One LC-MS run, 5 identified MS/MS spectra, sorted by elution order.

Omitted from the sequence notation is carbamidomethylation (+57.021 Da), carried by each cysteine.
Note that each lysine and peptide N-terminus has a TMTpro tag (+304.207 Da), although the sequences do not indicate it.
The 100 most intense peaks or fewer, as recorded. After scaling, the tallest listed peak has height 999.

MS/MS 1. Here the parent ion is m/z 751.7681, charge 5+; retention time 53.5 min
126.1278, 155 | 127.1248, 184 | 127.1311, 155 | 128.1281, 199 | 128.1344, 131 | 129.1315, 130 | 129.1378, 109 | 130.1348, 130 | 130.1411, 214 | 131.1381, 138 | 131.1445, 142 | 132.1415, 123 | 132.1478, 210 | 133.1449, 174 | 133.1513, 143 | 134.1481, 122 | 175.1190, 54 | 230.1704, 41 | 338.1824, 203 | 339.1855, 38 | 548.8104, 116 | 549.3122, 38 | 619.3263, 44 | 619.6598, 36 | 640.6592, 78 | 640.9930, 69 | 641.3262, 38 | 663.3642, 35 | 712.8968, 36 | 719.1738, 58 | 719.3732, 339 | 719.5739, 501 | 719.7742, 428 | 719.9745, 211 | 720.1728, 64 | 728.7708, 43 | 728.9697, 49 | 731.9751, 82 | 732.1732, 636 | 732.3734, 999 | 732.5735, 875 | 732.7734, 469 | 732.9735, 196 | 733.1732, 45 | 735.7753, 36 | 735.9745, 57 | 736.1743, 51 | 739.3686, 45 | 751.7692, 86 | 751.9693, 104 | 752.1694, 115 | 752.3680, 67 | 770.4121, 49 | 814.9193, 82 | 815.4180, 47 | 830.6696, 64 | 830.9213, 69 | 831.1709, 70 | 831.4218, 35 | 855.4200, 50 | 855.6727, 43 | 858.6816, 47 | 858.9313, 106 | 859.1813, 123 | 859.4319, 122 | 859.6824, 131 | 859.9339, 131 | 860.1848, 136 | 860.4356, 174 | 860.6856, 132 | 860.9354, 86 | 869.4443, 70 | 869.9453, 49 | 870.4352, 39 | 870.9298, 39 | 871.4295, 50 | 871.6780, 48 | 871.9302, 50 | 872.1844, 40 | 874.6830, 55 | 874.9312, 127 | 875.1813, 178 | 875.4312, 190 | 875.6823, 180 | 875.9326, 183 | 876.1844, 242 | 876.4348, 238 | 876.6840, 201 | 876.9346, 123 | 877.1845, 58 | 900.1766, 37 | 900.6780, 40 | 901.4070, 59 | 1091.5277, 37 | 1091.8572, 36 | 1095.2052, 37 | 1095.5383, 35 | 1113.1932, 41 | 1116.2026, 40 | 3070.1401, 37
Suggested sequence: DKEDTQVDS(ph)EARPM(ox)KDETFGEYR
P(correct): 98%
Other candidates: nothing close
Modifications: phosphorylation on S9 and oxidation on M14 | Monoisotopic mass: 3753.8015 Da | Bonds covered: 8 of 22 | Source protein: Neural cell adhesion molecule L1 (L1cam, P11627)
Peaks accounted for: 732.3734 (precursor-98(5+)+i) | 732.5735 (precursor-98(5+)+2i) | 732.1732 (precursor-98(5+)) | 732.7734 (precursor-98(5+)+3i) | 130.1411 (tag reporter) | 132.1478 (tag reporter) | 338.1824 (y2) | 128.1281 (tag reporter) | 127.1248 (tag reporter) | 133.1449 (tag reporter) | 127.1311 (tag reporter) | 126.1278 (tag reporter) | 133.1513 (tag reporter) | 131.1445 (tag reporter) | 131.1381 (tag reporter) | 128.1344 (tag reporter) | 130.1348 (tag reporter) | 129.1315 (tag reporter) | 132.1415 (tag reporter) | 134.1481 (tag reporter) | 548.8104 (b4(2+)) | 752.1694 (precursor(5+)+2i) | 129.1378 (tag reporter) | 751.9693 (precursor(5+)+i) | 751.7692 (precursor(5+)) | 640.6592 (y13(3+)) | 869.4443 (b10-98(2+)) | 640.9930 (y13(3+)+i) | 752.3680 (precursor(5+)+3i) | 901.4070 (y7) | 175.1190 (y1) | 869.9453 (b10-98(2+)+i) | 770.4121 (b8(2+)) | 641.3262 (y13(3+)+2i) | 339.1855 (y2+i) | 549.3122 (b4(2+)+i) | 712.8968 (b7(2+)) | 663.3642 (b6(2+))

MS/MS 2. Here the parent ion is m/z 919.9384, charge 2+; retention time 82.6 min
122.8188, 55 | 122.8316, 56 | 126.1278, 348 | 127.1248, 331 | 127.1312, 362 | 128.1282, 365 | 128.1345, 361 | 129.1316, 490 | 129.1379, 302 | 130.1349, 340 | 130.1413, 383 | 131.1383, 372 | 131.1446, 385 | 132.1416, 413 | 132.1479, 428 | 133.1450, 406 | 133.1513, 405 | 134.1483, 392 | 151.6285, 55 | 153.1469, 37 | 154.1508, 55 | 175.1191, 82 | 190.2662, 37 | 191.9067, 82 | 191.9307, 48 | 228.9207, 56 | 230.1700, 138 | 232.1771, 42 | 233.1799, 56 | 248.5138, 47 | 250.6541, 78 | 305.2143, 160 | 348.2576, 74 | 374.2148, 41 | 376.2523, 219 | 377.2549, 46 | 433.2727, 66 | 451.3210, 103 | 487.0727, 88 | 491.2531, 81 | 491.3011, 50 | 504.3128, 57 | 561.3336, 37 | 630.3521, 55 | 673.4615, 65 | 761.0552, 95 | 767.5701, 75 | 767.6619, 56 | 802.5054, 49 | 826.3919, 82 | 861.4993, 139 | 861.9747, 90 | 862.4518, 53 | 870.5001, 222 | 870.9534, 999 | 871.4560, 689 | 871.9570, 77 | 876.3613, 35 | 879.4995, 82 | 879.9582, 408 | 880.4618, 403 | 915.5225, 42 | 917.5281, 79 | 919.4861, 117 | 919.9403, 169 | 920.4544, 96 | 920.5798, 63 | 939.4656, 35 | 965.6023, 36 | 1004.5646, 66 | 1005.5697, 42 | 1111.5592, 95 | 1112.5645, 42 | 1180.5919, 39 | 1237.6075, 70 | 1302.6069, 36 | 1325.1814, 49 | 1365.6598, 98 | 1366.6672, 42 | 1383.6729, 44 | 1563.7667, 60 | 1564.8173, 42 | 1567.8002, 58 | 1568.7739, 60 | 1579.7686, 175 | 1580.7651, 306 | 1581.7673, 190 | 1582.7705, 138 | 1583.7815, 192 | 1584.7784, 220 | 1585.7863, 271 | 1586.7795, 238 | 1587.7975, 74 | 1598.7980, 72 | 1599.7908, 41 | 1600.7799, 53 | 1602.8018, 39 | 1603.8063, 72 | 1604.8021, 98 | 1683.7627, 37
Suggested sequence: AGAGS(ph)ATLSMAYAGAR
P(correct): 98%
Other candidates: nothing close
Modifications: phosphorylation on S5 | Monoisotopic mass: 1837.8718 Da | Bonds covered: 10 of 15 | Source protein: Malate dehydrogenase, mitochondrial (Mdh2, P08249)
Peaks accounted for: 870.9534 (precursor-98(2+)) | 871.4560 (precursor-98(2+)+i) | 129.1316 (tag reporter) | 132.1479 (tag reporter) | 132.1416 (tag reporter) | 133.1450 (tag reporter) | 133.1513 (tag reporter) | 134.1483 (tag reporter) | 131.1446 (tag reporter) | 130.1413 (tag reporter) | 131.1383 (tag reporter) | 128.1282 (tag reporter) | 127.1312 (tag reporter) | 128.1345 (tag reporter) | 126.1278 (tag reporter) | 130.1349 (tag reporter) | 127.1248 (tag reporter) | 129.1379 (tag reporter) | 376.2523 (b1) | 919.9403 (precursor(2+)) | 305.2143 (whole tag) | 1365.6598 (y15-98) | 1111.5592 (y11) | 826.3919 (y8) | 175.1191 (y1) | 871.9570 (precursor-98(2+)+2i) | 348.2576 (a1) | 1237.6075 (y13-98) | 433.2727 (b2) | 504.3128 (b3) | 630.3521 (b5-98) | 377.2549 (b1+i) | 1366.6672 (y15-98+i) | 915.5225 (b8-98) | 1112.5645 (y11+i) | 374.2148 (y4) | 1180.5919 (y12-98) | 561.3336 (b4) | 1302.6069 (b11) | 939.4656 (y9)

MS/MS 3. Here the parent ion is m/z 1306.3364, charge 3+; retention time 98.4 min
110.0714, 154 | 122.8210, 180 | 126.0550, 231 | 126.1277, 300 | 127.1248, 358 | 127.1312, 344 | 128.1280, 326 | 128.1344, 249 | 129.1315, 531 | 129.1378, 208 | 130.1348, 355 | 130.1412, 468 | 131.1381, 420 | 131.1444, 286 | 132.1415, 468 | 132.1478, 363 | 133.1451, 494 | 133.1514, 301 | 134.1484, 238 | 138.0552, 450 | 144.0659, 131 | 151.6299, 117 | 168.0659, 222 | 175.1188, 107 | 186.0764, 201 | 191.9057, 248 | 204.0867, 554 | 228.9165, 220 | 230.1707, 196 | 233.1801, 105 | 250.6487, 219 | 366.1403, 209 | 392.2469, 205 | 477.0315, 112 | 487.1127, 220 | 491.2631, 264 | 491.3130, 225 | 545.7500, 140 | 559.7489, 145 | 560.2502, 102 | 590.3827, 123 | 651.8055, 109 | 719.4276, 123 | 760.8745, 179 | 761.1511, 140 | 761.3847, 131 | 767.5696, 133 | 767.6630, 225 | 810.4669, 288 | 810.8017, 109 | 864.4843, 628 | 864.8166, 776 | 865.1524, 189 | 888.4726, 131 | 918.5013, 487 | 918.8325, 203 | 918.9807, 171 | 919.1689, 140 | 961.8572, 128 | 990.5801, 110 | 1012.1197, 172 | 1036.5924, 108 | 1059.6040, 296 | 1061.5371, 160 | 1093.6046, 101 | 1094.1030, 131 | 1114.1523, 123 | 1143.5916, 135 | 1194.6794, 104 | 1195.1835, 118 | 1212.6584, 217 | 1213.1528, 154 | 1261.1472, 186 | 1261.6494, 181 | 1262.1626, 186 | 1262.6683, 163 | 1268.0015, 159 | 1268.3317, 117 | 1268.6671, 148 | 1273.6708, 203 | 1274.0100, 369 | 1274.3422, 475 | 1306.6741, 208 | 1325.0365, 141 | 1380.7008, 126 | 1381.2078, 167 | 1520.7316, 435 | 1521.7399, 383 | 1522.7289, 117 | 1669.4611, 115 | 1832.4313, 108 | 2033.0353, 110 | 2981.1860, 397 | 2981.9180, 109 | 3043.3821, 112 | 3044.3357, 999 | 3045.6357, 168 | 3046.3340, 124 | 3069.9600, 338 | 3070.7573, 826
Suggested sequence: SVVESIAS(ph)PAAPNKEDIPPSAENANSTTLYR
P(correct): 90%
Other candidates: nothing close
Modifications: phosphorylation on S8 | Monoisotopic mass: 3915.9752 Da | Bonds covered: 9 of 30 | Source protein: Serine/threonine-protein kinase PAK 3 (Pak3, Q61036)
Peaks accounted for: 129.1315 (tag reporter) | 133.1451 (tag reporter) | 1274.3422 (precursor-98(3+)+2i) | 130.1412 (tag reporter) | 132.1415 (tag reporter) | 1520.7316 (y14) | 131.1381 (tag reporter) | 1521.7399 (y14+i) | 1274.0100 (precursor-98(3+)+i) | 132.1478 (tag reporter) | 127.1248 (tag reporter) | 130.1348 (tag reporter) | 127.1312 (tag reporter) | 128.1280 (tag reporter) | 133.1514 (tag reporter) | 126.1277 (tag reporter) | 1059.6040 (b8-98) | 131.1444 (tag reporter) | 128.1344 (tag reporter) | 134.1484 (tag reporter) | 491.3130 (b2) | 129.1378 (tag reporter) | 392.2469 (b1) | 1273.6708 (precursor-98(3+)) | 1261.1472 (y20(2+)) | 1261.6494 (y20(2+)+i) | 760.8745 (y14(2+)) | 1381.2078 (y23(2+)+i) | 1094.1030 (b16-98(2+)+i) | 1380.7008 (y23(2+)) | 590.3827 (b3) | 719.4276 (b4) | 990.5801 (b7) | 175.1188 (y1) | 1093.6046 (b16-98(2+))

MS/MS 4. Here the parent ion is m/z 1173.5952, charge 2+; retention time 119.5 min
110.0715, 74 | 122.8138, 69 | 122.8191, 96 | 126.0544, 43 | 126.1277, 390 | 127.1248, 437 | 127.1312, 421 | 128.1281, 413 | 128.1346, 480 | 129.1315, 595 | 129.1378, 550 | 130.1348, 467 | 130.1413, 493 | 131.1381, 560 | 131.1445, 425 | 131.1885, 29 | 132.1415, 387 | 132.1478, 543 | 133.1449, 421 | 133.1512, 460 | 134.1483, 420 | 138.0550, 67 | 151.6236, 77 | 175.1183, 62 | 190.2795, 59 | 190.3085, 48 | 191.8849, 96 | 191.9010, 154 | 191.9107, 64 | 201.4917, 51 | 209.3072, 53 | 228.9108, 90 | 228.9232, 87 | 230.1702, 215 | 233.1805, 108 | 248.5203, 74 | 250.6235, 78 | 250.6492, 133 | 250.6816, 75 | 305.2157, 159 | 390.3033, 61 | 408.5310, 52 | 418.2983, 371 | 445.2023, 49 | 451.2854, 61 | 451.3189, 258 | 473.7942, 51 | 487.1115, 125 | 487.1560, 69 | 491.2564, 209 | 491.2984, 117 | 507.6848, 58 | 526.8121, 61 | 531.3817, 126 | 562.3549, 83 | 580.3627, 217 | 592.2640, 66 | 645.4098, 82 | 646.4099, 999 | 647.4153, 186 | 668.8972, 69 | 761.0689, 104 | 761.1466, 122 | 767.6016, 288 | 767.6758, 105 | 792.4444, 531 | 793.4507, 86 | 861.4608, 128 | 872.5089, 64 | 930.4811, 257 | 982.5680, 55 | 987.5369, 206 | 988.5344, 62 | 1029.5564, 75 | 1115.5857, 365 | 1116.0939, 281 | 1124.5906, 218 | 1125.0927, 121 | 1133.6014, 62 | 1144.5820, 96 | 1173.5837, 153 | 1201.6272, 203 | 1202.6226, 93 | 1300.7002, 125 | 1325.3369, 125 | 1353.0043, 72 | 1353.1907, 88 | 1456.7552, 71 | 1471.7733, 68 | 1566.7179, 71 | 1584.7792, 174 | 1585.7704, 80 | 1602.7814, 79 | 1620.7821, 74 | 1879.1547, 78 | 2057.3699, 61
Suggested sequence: LLDPEDVDVSS(ph)PDEK
P(correct): 90%
Other candidates: nothing close
Modifications: phosphorylation on S11 | Monoisotopic mass: 2345.1536 Da | Bonds covered: 10 of 14 | Source protein: Dystonin (Dst, Q91ZU6)
Peaks accounted for: 646.4099 (b3) | 129.1315 (tag reporter) | 131.1381 (tag reporter) | 129.1378 (tag reporter) | 132.1478 (tag reporter) | 792.4444 (y4) | 130.1413 (tag reporter) | 128.1346 (tag reporter) | 130.1348 (tag reporter) | 133.1512 (tag reporter) | 127.1248 (tag reporter) | 131.1445 (tag reporter) | 127.1312 (tag reporter) | 133.1449 (tag reporter) | 134.1483 (tag reporter) | 128.1281 (tag reporter) | 126.1277 (tag reporter) | 132.1415 (tag reporter) | 418.2983 (b1) | 451.3189 (y1) | 1124.5906 (precursor-98(2+)) | 580.3627 (y2) | 987.5369 (b6) | 1201.6272 (b8) | 647.4153 (b3+i) | 305.2157 (whole tag) | 1173.5837 (precursor(2+)) | 861.4608 (y5-98) | 531.3817 (b2) | 1300.7002 (b9) | 1125.0927 (precursor-98(2+)+i) | 1202.6226 (b8+i) | 793.4507 (y4+i) | 562.3549 (y2-18) | 1602.7814 (y12-98) | 1456.7552 (b11-98) | 872.5089 (b5) | 988.5344 (b6+i) | 390.3033 (a1)

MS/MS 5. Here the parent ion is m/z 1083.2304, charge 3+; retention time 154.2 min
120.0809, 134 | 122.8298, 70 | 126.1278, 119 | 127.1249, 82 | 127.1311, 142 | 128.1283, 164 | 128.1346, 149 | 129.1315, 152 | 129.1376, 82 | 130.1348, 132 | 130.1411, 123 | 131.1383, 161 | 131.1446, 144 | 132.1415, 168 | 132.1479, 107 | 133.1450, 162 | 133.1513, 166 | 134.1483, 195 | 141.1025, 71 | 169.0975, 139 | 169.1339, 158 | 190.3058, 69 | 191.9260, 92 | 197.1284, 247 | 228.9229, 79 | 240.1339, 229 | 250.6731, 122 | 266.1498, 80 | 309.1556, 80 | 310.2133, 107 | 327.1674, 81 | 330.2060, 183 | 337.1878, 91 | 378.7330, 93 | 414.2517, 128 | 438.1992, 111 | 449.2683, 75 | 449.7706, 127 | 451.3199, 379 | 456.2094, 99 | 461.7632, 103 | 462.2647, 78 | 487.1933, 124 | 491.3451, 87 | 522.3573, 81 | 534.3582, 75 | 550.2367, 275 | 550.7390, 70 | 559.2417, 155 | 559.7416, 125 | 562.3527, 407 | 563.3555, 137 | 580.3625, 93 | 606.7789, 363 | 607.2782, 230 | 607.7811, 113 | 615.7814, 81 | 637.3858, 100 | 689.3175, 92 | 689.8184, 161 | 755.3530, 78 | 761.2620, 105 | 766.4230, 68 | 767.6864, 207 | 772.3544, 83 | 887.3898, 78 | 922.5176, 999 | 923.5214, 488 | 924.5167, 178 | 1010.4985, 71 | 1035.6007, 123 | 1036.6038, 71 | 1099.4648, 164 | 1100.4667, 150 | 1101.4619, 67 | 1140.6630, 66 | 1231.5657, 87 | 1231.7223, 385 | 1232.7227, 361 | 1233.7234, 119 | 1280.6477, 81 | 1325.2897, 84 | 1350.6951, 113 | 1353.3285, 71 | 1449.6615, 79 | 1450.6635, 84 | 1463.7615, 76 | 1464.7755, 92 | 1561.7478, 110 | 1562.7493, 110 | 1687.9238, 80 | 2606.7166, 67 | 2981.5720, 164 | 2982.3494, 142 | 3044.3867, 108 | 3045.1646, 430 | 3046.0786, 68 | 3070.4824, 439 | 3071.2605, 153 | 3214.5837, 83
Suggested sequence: GSGS(ph)VDETLFALPAASEPVIPSSAEK
P(correct): 95%
Other candidates: nothing close
Modifications: phosphorylation on S4 | Monoisotopic mass: 3246.6558 Da | Bonds covered: 9 of 25 | Source protein: Reticulon-4 (Rtn4, Q99P72)
Peaks accounted for: 922.5176 (y6) | 923.5214 (y6+i) | 562.3527 (y2-18) | 1231.7223 (y9) | 451.3199 (y1) | 1232.7227 (y9+i) | 240.1339 (int PAA) | 134.1483 (tag reporter) | 924.5167 (y6+2i) | 132.1415 (tag reporter) | 133.1513 (tag reporter) | 128.1283 (tag reporter) | 1099.4648 (b8-18) | 133.1450 (tag reporter) | 131.1383 (tag reporter) | 129.1315 (tag reporter) | 1100.4667 (b8-18+i) | 128.1346 (tag reporter) | 131.1446 (tag reporter) | 127.1311 (tag reporter) | 563.3555 (y2-18+i) | 120.0809 (immonium F) | 130.1348 (tag reporter) | 130.1411 (tag reporter) | 1035.6007 (y7) | 126.1278 (tag reporter) | 1233.7234 (y9+2i) | 1350.6951 (b11-98) | 1561.7478 (b12) | 1562.7493 (b12+i) | 310.2133 (int PVI) | 132.1479 (tag reporter) | 461.7632 (y6(2+)) | 456.2094 (int PAASE) | 580.3625 (y2) | 1464.7755 (b12-98+i) | 772.3544 (b5) | 127.1249 (tag reporter) | 129.1376 (tag reporter) | 327.1674 (int PAAS) | 887.3898 (b6) | 462.2647 (y6(2+)+i) | 1463.7615 (b12-98) | 449.2683 (b2) | 1036.6038 (y7+i) | 1101.4619 (b8-18+2i)

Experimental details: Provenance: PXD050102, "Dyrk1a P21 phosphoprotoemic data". The biological source of the sample is Mus musculus. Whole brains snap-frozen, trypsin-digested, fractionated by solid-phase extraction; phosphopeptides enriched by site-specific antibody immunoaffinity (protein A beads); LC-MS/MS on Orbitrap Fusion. Conditions of this sample: material: whole brain; time: postnatal day 21; extract: phosphopeptide immunoaffinity enrichment. The proteins underwent trypsin digestion. Mass spectrometer Orbitrap Fusion, fragmentation HCD.